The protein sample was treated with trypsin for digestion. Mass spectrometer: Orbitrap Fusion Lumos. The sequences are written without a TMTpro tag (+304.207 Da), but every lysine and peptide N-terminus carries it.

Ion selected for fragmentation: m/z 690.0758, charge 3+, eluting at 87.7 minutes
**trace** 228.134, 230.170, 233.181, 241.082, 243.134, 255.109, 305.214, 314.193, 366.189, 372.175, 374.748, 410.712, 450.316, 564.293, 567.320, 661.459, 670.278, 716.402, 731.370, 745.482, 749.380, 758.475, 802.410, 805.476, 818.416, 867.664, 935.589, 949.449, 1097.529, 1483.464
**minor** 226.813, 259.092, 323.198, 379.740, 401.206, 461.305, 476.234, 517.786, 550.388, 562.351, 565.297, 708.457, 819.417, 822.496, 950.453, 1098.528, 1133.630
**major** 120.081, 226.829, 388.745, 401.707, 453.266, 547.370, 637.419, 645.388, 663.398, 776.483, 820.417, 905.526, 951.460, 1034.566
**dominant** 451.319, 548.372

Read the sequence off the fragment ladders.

A precursor at m/z 690.0758 with charge 3+ means a neutral mass of 2067.206 Da.

The y-ion series, read from the C-terminus, with a start of 19.018 (water plus a proton):
y1 451.319: +432.301 = K(+304.21)
y2 550.388: +99.069 = V
y3 637.419: +87.031 = S
y4 708.457: +71.038 = A
y5 822.496: +114.039 = N
y6 935.589: +113.093 = L/I
Step from the final y ion to the whole peptide (MH+): 1132.62 = a stretch that the mass alone does not identify

b ladder (N-terminus first), start = proton (1.007):
b 461.305: +460.298 = possibly R, or G + V, after taking off the terminal +304.21 (order not shown)
b 562.351: +101.046 = T
b 663.398: +101.047 = T
b 776.483: +113.085 = L/I
b 905.526: +129.043 = E
b 1034.566: +129.040 = E
b 1133.630: +99.064 = V

Partial sequence: [460.298 Da]TTLEEVLNASVK. L is written for L/I.

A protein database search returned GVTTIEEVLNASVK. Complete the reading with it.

[TMTpro]-GV accounts for the 460.298 gap (calc. 460.297).
The peptide's calculated mass is 2067.207 Da.

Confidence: near certain
Fragment ions: [(451.319, "y1"), (550.388, "y2"), (637.419, "y3"), (708.457, "y4"), (822.496, "y5"), (935.589, "y6"), (461.305, "b2"), (562.351, "b3"), (663.398, "b4"), (776.483, "b5"), (905.526, "b6"), (1034.566, "b7"), (1133.630, "b8"), (805.476, "y5-NH3"), (645.388, "b4-H2O"), (758.475, "b5-H2O"), (228.134, "int(LN)"), (241.082, "int(EE-H2O)"), (243.134, "int(IE)"), (259.092, "int(EE)"), (372.175, "int(IEE)"), (305.214, "whole tag")]